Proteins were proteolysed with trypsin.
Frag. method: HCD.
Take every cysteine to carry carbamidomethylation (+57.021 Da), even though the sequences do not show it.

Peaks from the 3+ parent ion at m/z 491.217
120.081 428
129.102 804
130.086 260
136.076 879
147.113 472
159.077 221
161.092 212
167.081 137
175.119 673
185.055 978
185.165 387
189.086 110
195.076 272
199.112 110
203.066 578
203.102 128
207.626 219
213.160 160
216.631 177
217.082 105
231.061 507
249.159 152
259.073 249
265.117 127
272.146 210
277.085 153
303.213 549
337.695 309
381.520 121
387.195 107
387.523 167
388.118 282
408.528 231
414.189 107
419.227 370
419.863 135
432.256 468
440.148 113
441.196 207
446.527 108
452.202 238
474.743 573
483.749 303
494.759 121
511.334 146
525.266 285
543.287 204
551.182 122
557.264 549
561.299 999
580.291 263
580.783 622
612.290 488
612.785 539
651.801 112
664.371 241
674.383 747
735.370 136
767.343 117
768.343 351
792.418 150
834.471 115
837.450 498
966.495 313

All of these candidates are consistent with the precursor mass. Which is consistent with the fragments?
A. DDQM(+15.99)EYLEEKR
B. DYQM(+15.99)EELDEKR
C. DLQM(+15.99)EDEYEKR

A
b and y ions matched to peaks: 13 for A, 4 for B and 4 for C.

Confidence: near certain, 99%
Fragment annotation: 175.119 is y1, 303.213 is y2, 432.256 is y3, 216.631 is y3^2, 561.299 is y4, 674.383 is y5, 337.695 is y5^2, 837.450 is y6, 419.227 is y6^2, 966.495 is y7, 483.749 is y7^2, 557.264 is y8^2, 231.061 is b2, 207.626 is y3-18^2, 543.287 is y4-18, 272.146 is y4-18^2, 474.743 is y7-18^2, 525.266 is y8-64^2, 612.290 is y9-18^2, 612.785 is y9-17^2, 203.066 is a2, 259.073 is int M(+15.99)E-18, 277.085 is int M(+15.99)E, 440.148 is int M(+15.99)EY, 136.076 is imm(Y)